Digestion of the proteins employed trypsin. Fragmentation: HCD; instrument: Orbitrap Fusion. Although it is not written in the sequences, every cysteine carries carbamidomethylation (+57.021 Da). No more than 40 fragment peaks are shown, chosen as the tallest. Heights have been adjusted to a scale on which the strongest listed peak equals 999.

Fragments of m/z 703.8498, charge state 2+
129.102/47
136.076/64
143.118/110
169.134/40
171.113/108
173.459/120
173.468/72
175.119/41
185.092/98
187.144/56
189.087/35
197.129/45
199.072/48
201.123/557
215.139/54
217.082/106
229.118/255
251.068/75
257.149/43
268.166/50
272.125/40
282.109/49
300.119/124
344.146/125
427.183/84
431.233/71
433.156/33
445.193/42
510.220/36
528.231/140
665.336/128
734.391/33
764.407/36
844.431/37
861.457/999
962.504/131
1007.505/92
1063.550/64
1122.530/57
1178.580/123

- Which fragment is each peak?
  {"y8": 861.457, "a2": 201.123, "b2": 229.118, "b5-H2O": 528.231, "y9": 962.504, "y6": 665.336, "b3": 344.146, "y11": 1178.580, "internal VA-CO": 143.118, "internal VA": 171.113, "internal DT": 217.082, "b4-H2O": 427.183, "y8²⁺": 431.233, "y10": 1063.550, "internal PVA": 268.166, "internal DT-H2O": 199.072, "internal PV": 197.129, "b4": 445.193, "y1": 175.119, "internal PV-CO": 169.134, "y8-NH3": 844.431, "y7": 764.407, "internal DT-CO": 189.087}

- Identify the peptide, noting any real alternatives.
  DIDTTPVANTFGR (confident, 99%)

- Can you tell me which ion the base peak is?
  m/z 861.457 = y8; the last 8 residues (PVANTFGR), charge 1+.

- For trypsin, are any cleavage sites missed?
  Missed cleavages: none.